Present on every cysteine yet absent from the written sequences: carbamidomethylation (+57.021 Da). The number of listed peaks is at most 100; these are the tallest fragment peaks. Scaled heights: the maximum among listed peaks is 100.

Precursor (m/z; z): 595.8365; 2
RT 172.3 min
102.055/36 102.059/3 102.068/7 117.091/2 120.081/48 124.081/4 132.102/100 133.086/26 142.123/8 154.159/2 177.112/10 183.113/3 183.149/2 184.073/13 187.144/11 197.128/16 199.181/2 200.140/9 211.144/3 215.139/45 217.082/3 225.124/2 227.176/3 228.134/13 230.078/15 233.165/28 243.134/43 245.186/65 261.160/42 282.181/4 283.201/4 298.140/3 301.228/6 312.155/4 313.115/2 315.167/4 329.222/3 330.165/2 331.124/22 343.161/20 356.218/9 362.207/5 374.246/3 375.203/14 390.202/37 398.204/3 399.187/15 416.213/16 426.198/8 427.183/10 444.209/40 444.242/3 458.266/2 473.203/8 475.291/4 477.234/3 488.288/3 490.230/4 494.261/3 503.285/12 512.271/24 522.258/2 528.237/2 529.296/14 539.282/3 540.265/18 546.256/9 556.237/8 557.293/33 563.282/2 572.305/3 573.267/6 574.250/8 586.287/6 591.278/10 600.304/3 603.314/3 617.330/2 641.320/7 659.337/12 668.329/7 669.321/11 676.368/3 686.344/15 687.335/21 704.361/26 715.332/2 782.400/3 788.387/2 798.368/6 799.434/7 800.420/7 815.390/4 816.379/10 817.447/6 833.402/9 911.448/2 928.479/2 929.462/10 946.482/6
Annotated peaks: {"y1": 132.10, "y2": 245.19, "b2": 215.14, "b3": 330.17, "b4": 444.21, "b5": 557.29, "b6": 704.36, "b7": 817.45, "b8": 946.48, "y2-H2O": 227.18, "y3-H2O": 356.22, "b2-H2O": 197.13, "b3-H2O": 312.16, "b4-H2O": 426.20, "b4-NH3": 427.18, "b5-H2O": 539.28, "b5-NH3": 540.27, "b6-H2O": 686.34, "b6-NH3": 687.34, "b7-H2O": 799.43, "b7-NH3": 800.42, "b8-H2O": 928.48, "b8-NH3": 929.46, "a2": 187.14, "a4": 416.21, "a5": 529.30, "a6": 676.37, "int NI-CO": 200.14, "int TD": 217.08, "int LE-H2O": 225.12, "int NI": 228.13, "int DN": 230.08, "int IF-CO": 233.17, "int LE": 243.13, "int IF": 261.16, "int TDN-H2O": 313.12, "int TDN": 331.12, "int DNI": 343.16, "int IFL": 374.25, "int NIF": 375.20, "int FLE": 390.20, "int NIFL": 488.29, "int DNIF": 490.23, "int IFLE": 503.29, "immonium E": 102.06, "immonium F": 120.08}
Ranked matches:
#1 LTDNIFLEIL (very high, 99%)
Modified residues: none | Molecular formula: C56H91N11O17 | Theoretical neutral mass: 1189.6594 Da | Precursor mass error: -0.8 ppm | Bond coverage: 8 of 9 | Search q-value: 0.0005 | Measured neutral mass: 1189.658 Da | Specificity: one end was not made by the enzyme | Stretches of unproven order: L1-T2

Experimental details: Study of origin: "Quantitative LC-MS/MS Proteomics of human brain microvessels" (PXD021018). Source species: Homo sapiens. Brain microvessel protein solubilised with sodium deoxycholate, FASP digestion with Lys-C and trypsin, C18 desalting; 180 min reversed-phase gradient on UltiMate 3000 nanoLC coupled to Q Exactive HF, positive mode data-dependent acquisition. Experimental condition: material: brain microvessels; extract: tryptic peptides (FASP). Protein cleavage by trypsin. For these measurements the instrument was Q Exactive HF and fragmentation was done by HCD.